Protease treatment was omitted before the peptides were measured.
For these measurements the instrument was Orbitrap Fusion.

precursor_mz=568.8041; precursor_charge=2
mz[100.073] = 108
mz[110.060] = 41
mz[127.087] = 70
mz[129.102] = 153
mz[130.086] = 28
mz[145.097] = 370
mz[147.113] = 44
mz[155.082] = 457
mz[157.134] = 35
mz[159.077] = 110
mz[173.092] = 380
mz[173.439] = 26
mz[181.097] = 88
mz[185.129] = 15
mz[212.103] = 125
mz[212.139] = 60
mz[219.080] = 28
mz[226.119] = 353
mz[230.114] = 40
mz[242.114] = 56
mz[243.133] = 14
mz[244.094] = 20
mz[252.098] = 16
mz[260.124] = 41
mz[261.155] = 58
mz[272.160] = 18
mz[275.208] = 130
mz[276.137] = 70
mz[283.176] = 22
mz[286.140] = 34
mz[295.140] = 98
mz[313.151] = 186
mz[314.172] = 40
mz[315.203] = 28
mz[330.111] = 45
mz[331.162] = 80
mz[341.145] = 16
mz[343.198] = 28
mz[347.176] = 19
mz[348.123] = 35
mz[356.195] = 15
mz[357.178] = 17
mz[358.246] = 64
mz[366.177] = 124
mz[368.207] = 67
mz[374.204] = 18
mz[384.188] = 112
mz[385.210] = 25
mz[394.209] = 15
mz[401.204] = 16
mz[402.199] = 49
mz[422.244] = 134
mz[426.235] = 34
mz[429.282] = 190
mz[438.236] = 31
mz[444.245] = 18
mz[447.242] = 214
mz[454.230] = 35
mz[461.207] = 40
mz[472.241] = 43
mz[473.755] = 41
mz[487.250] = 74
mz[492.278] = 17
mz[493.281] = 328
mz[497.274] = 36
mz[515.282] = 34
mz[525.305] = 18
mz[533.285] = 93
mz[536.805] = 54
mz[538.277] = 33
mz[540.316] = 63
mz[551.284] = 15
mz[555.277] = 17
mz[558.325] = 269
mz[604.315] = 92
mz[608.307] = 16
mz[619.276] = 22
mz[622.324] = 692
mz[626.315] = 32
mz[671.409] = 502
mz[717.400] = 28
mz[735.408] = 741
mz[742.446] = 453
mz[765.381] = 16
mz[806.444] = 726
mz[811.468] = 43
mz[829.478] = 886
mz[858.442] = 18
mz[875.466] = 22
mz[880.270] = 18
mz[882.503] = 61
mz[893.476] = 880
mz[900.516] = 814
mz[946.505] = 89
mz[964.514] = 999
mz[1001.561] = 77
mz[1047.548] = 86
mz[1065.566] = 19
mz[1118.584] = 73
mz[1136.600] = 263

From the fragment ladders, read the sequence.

The 2+ precursor at m/z 568.8041 corresponds to a neutral mass of 1135.594 Da.

y ladder (C-terminus first), start = water + proton (19.018):
y1 147.113: +128.095 = K
y2 275.208: +128.095 = K
y3 422.244: +147.036 = M(+15.99)
y4 493.281: +71.037 = A
y5 622.324: +129.043 = E
y6 735.408: +113.084 = L/I
y7 806.444: +71.036 = A
y8 893.476: +87.032 = S
y9 964.514: +71.038 = A
y10 1065.566: +101.052 = T
The last y ion falls 71.03 short of MH+, which corresponds to A

b series, read from the N-terminus, starting from a proton (1.007):
b2 173.092: +172.085 = a gap, perhaps A + T
b4 331.162: +158.070 = a gap, perhaps A + S, or G + T
b5 402.199: +71.037 = A
b6 515.282: +113.083 = L/I

The sequence assigned to this spectrum is ATASAIEAM[Oxidation]KK, and its computed mass is 1135.591 Da. The mass differences alone cannot distinguish L from I.

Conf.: confident, 99%
Annotated peaks:
964.514: y9
829.478: y8-64
893.476: y8
900.516: y9-64
735.408: y6
806.444: y7
622.324: y5
671.409: y6-64
155.082: b2-18
742.446: y7-64
173.092: b2
145.097: a2
226.119: b3-18
493.281: y4
558.325: y5-64
1136.600: precursor
447.242: y8(2+)
429.282: y4-64
313.151: b4-18
129.102: y1-18
422.244: y3
275.208: y2
212.103: int ASA-18
384.188: b5-18
159.077: int AS
533.285: y10(2+)
604.315: y5-18
946.505: y9-18
1047.548: y10-18
331.162: b4
1001.561: y10-64
276.137: int M[Oxidation]K
368.207: y6(2+)
358.246: y3-64
242.114: int TAS-18
536.805: precursor-64(2+)
402.199: b5
330.111: int EAM[Oxidation]-18
147.113: y1
260.124: int TAS
473.755: y9-18(2+)
230.114: int ASA
314.172: int AIE
461.207: int IEAM[Oxidation]
497.274: b6-18
348.123: int EAM[Oxidation]
157.134: int AI-28
515.282: b6
626.315: b7-18
438.236: y8-18(2+)
219.080: int AM[Oxidation]
343.198: int ASAI
130.086: y1-17
717.400: y6-18
385.210: int AIEA
875.466: y8-18
1065.566: y10
347.176: int AM[Oxidation]K
272.160: int SAI
374.204: a5
401.204: int SAIE
185.129: int AI
243.133: int IE